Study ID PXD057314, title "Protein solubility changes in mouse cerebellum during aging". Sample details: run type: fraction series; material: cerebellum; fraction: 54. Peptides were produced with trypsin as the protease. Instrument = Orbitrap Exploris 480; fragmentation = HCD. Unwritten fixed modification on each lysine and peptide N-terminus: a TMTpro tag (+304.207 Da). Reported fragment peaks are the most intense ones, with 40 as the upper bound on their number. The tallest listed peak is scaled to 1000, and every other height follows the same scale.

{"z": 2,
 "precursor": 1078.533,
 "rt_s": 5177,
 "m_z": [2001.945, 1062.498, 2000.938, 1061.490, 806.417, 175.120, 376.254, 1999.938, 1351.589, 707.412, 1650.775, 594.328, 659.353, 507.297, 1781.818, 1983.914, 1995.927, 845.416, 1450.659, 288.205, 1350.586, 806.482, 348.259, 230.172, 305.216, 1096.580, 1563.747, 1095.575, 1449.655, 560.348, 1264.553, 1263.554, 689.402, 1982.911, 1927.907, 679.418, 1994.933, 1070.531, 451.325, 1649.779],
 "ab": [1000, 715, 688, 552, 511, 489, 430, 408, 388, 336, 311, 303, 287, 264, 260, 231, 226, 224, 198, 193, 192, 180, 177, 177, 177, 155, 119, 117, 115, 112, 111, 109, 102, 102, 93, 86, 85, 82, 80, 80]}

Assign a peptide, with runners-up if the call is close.
* AMSLVSSDSEGEQNELR [0.99]

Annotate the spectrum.
175.12 is y1; 288.21 is y2; 305.22 is cleaved tag; 348.26 is a1; 376.25 is b1; 507.30 is b2; 594.33 is b3; 659.35 is y5; 679.42 is a4; 689.40 is b4-H2O; 707.41 is b4; 806.48 is b5; 845.42 is y7; 1061.49 is y9; 1062.50 is y9 13C; 1095.58 is b8; 1096.58 is b8 13C; 1263.55 is y11; 1264.55 is y11 13C; 1350.59 is y12; 1449.66 is y13; 1450.66 is y13 13C; 1649.78 is y15

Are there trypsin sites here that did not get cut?
Count: 0.

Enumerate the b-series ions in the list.
b1, b2, b3, b4, b5 and b8.

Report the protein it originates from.
Inositol 1,4,5-trisphosphate-gated calcium channel ITPR1 (Itpr1, P11881), residues 2679 to 2695.